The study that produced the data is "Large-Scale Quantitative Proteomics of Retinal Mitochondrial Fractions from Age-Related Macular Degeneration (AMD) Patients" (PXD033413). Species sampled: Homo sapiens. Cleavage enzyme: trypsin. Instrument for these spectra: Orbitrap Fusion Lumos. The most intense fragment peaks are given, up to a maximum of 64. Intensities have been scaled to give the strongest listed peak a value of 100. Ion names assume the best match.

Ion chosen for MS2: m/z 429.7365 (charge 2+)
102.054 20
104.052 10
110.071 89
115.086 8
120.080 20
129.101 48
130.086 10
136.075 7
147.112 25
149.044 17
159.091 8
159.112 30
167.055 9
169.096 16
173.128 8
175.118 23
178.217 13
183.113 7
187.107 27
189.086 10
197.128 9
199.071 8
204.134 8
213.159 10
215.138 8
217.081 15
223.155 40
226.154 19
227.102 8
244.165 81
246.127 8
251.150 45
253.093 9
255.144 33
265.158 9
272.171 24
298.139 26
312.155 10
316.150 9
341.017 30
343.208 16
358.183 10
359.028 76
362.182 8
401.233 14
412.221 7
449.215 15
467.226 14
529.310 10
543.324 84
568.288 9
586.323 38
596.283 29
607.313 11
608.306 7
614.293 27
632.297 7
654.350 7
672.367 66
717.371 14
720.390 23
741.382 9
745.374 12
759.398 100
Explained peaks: 759.398 = y_7, 543.324 = y_5, 672.367 = y_6, 255.144 = y_2-NH3, 159.112 = a_2, 187.107 = b_2, 298.139 = b_3-H2O, 272.171 = y_2, 175.118 = y_1, 102.054 = Imm-E, 343.208 = y_3, 169.096 = b_2-H2O, 741.382 = y_7-H2O, 316.150 = b_3, 654.350 = y_6-H2O
Match: VSELSAPR, almost certain, 99%
Elemental formula: C36H63N11O13
Calculated mass: 857.4607 Da
Precursor mass error: -2.6 ppm
Matched intensity: 34%
Bonds covered: 6 of 7
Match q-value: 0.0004
Precursor neutral mass: 857.458 Da
Order not fixed by the main ion series: L4-S5